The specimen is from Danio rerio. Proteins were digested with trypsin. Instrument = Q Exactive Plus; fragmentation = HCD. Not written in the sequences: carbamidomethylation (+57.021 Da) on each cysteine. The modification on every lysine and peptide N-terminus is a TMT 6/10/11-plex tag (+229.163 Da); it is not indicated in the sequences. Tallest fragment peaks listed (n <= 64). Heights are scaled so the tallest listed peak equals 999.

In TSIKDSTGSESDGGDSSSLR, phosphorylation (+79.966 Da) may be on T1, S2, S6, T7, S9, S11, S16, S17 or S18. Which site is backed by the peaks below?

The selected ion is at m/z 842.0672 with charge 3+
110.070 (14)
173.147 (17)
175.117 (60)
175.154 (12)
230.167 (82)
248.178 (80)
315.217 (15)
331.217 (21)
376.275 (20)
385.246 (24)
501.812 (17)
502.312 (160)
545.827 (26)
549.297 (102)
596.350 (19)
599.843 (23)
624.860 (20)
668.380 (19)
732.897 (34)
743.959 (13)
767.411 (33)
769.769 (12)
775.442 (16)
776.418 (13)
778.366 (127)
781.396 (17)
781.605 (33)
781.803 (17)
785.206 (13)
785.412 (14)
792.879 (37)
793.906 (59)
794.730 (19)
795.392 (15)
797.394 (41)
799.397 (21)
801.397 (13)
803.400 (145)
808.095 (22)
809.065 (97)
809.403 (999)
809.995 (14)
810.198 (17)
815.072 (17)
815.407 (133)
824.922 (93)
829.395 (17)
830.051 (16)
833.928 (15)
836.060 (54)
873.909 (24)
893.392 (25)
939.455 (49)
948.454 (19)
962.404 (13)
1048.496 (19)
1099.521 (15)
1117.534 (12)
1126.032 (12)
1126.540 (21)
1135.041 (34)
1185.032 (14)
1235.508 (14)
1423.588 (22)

The site of modification is S11; the peptide is TSIKDSTGSES[Phospho]DGGDSSSLR. The fragment evidence, b9++ at 668.380 and b10++ at 732.897, agrees with S11 but not with S9. Putting the modification on S11 matches b7++ at 596.350, b8++ at 624.860 and b10++ at 732.897; putting it on T7 does not. b6++ at 545.827, b8++ at 624.860 and b10++ at 732.897 can be matched with the modification on S11, but not with it on S6.

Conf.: 98%
Fragment ions: y1 at 175.117 | y5 at 549.297 | y8 at 778.366 | y9 at 893.392 | b1 at 331.217 | b5++ at 502.312 | b6++ at 545.827 | b7++ at 596.350 | b8++ at 624.860 | b9++ at 668.380 | b10++ at 732.897 | b12++ at 873.909 | y13-H3PO4 at 1235.508 | y15-H3PO4 at 1423.588 | y19-H3PO4++ at 1048.496 | b11-H3PO4++ at 767.411 | b12-H3PO4++ at 824.922 | b15-H3PO4++ at 939.455 | b19-H3PO4++ at 1126.540 | p-H3PO4+++ at 809.403 | p-H2O+++ at 836.060 | tag ion at 230.167